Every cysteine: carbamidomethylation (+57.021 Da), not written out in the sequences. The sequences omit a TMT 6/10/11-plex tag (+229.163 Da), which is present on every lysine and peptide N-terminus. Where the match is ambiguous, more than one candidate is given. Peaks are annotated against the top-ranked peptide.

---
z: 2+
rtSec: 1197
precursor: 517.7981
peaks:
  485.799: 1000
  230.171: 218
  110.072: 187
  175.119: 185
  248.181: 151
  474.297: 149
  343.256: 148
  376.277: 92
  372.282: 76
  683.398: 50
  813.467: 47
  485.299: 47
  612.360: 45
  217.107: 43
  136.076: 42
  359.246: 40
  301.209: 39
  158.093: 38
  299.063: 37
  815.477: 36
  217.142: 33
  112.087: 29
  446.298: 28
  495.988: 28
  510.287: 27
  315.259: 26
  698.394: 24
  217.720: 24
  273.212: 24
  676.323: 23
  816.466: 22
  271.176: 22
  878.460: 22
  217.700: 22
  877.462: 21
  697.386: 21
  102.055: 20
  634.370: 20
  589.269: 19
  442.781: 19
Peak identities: 102.06 = Imm-E, 112.09 = Imm-R-NH3, 158.09 = y1-NH3+, 175.12 = y1+, 230.17 = tag ion, 271.18 = y2-NH3+, 273.21 = a1+, 301.21 = b1+, 359.25 = y3+, 372.28 = a2+, 485.80 = prec-CH4SO++, 612.36 = b4-CH4SO+
Candidates, best first:
1. AVM[Oxidation]EALR, 0.90
Formula: C41[13C]4H80N11[15N]O13S; Precursor error: +2.3 ppm; Bond coverage: 3 of 6; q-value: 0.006; Source protein: Leucine-rich PPR motif-containing protein, mitochondrial (Lrpprc, Q5SGE0); Location: 424-430; Residues the ladder does not order: V2-E4, A5-L6

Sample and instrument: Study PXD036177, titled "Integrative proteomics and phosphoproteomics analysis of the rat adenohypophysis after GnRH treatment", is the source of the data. The biological source of the sample is Rattus norvegicus. The sample: material: adenohypophysis; multiplexed conditions: negative control and GnRH (gonadorelin) treated. Peptides were produced with trypsin as the protease. Precursors were fragmented using HCD; instrument: Q Exactive HF.